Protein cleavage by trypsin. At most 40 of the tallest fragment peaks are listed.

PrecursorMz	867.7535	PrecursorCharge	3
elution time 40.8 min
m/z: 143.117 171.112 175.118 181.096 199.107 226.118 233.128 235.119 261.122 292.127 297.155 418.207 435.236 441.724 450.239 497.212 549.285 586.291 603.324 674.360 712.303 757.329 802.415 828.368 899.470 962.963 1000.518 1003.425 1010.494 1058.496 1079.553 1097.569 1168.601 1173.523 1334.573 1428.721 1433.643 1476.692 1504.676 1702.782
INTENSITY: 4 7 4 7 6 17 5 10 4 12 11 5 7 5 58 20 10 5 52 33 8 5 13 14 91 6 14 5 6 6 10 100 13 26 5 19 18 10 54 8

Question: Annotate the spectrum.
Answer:
* 175.118 = y(1)
* 435.236 = y(3)
* 603.324 = y(5)
* 674.360 = y(6)
* 802.415 = y(7)
* 899.470 = y(8)
* 450.239 = y(8)^2
* 1000.518 = y(9)
* 1097.569 = y(10)
* 549.285 = y(10)^2
* 1168.601 = y(11)
* 1428.721 = y(13)
* 962.963 = y(17)^2
* 171.112 = b(2)
* 1058.496 = b(9)
* 1173.523 = b(10)
* 1433.643 = b(12)
* 1504.676 = b(13)
* 1702.782 = b(15)
* 418.207 = y(3)-NH3
* 586.291 = y(5)-NH3
* 441.724 = y(8)-NH3^2
* 1079.553 = y(10)-H2O
* 143.117 = a(2)
* 1476.692 = a(13)
* 181.096 = int PT-H2O
* 199.107 = int PT
* 226.118 = int QP
* 233.128 = int PY-CO
* 235.119 = int PH
* 261.122 = int PY
* 292.127 = int YQ
* 297.155 = int PQA
* 497.212 = int PHFD
* 757.329 = int PHFDPY

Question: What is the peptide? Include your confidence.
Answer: GLYQSQPHFDPYAPTPQAPAPYR [99%]

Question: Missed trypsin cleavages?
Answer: The peptide contains none.

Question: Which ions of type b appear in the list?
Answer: b2, b9, b10, b12, b13 and b15.

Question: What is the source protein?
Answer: Ricin B-like lectin EULS3 (EULS3, Q945P1), residues 38 to 60; it is shared, with other genes numbering 3.